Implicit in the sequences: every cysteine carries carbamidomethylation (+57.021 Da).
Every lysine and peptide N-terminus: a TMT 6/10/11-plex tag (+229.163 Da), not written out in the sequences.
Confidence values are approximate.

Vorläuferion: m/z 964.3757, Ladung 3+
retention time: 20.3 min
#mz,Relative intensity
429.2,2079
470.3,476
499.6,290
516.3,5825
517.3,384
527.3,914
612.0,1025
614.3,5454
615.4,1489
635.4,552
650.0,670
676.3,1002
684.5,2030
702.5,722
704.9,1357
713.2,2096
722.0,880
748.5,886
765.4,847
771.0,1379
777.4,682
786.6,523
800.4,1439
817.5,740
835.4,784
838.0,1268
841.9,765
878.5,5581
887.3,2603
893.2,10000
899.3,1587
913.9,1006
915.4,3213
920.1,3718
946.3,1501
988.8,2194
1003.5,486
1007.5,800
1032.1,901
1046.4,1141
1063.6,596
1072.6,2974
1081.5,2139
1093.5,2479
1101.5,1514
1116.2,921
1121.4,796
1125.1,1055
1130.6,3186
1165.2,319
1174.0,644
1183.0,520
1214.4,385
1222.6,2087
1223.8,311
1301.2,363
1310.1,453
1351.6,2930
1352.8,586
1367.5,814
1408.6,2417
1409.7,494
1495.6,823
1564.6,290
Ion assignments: 470.3 [y3], 527.3 [y4], 614.3 [y5], 800.4 [y7], 915.4 [y8], 1101.5 [y10], 771.0 [y14++], 835.4 [y15++], 1007.5 [y18++], 1121.4 [y20++], 765.4 [b5], 878.5 [b6], 1093.5 [b8], 1222.6 [b9], 612.0 [b9++], 1351.6 [b10], 676.3 [b10++], 1408.6 [b11], 704.9 [b11++], 1495.6 [b12], 748.5 [b12++], 988.8 [b16++], 1046.4 [b17++], 1183.0 [b20++], 429.2 [y4-H3PO4], 516.3 [y5-H3PO4], 702.5 [y7-H3PO4], 817.5 [y8-H3PO4], 1003.5 [y10-H3PO4], 650.0 [y12-H3PO4++], 722.0 [y14-H3PO4++], 786.6 [y15-H3PO4++], 1072.6 [y20-H3PO4++], 1564.6 [b13-H3PO4], 1130.6 [b19-H2O++], 1174.0 [b20-H2O++], 1310.1 [b23-H3PO4++], 1223.8 [b9 isotope], 1409.7 [b11 isotope]
Assignment: GTM(ox)DDISQEEGSS(ph)QGEDSVSGS(ph)QR (likely); or GTM(ox)DDISQEEGS(ph)SQGEDSVSGS(ph)QR (long shot)
Neutral mass: 2890.105 Da

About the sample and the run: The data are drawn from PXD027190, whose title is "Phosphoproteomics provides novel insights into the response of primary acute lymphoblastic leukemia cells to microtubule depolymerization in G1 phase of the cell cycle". Taxonomy: Homo sapiens. Recorded for this sample: strain: ALL-5 primary acute lymphoblastic leukemia cells; material: cells (G1 phase, elutriated); health: acute lymphoblastic leukemia; medium: Iscove's Modified Dulbecco's Medium with supplements; extract: phosphopeptide enriched (TiO2 and Fe-NTA). The digest was prepared with trypsin. Measured on Orbitrap Fusion Lumos. Low-resolution MS/MS; allow 0.5 m/z on fragment masses.